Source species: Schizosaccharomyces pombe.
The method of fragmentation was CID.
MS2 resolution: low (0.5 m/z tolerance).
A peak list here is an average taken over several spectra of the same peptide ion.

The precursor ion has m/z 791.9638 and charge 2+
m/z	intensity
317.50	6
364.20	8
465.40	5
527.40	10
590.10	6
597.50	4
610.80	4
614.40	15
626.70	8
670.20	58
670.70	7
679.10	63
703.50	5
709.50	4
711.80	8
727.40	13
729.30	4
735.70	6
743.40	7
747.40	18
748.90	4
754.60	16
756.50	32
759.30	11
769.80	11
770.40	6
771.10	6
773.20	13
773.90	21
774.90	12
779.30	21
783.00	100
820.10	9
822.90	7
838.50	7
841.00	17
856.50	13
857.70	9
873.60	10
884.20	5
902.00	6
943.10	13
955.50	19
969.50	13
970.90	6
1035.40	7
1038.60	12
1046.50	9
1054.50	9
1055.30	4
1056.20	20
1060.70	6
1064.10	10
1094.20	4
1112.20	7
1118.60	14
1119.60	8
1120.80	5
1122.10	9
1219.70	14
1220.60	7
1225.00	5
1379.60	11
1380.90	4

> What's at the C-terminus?
K, lysine.

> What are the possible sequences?
LIHTYDILSPLLGK
Certainty: firm, 99%

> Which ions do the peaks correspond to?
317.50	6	none
364.20	8	b3
465.40	5	none
527.40	10	y5
590.10	6	none
597.50	4	none
610.80	4	none
614.40	15	y6
626.70	8	none
670.20	58	none
670.70	7	none
679.10	63	y12++
703.50	5	none
709.50	4	y7-H2O
711.80	8	none
727.40	13	y7
729.30	4	none
735.70	6	none
743.40	7	b6
747.40	18	none
748.90	4	none
754.60	16	none
756.50	32	none
759.30	11	none
769.80	11	none
770.40	6	none
771.10	6	none
773.20	13	none
773.90	21	none
774.90	12	none
779.30	21	none
783.00	100	precursor-H2O++
820.10	9	none
822.90	7	none
838.50	7	b7-H2O
841.00	17	none
856.50	13	b7
857.70	9	none
873.60	10	none
884.20	5	none
902.00	6	none
943.10	13	none
955.50	19	y9
969.50	13	b8
970.90	6	none
1035.40	7	none
1038.60	12	b9-H2O
1046.50	9	none
1054.50	9	none
1055.30	4	none
1056.20	20	none
1060.70	6	none
1064.10	10	none
1094.20	4	none
1112.20	7	none
1118.60	14	y10
1119.60	8	y10 isotope
1120.80	5	none
1122.10	9	none
1219.70	14	y11
1220.60	7	y11 isotope
1225.00	5	none
1379.60	11	none
1380.90	4	none

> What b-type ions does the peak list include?
b3, b6, b7 and b8.

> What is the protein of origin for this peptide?
U3 small nucleolar RNA-associated protein 20 (utp20, O60055), residues 166 to 179.

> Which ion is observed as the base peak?
m/z 783.00: precursor-H2O++, the whole peptide after loss of water.

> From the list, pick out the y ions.
y5, y6, y7, y9, y10, y11 and y12.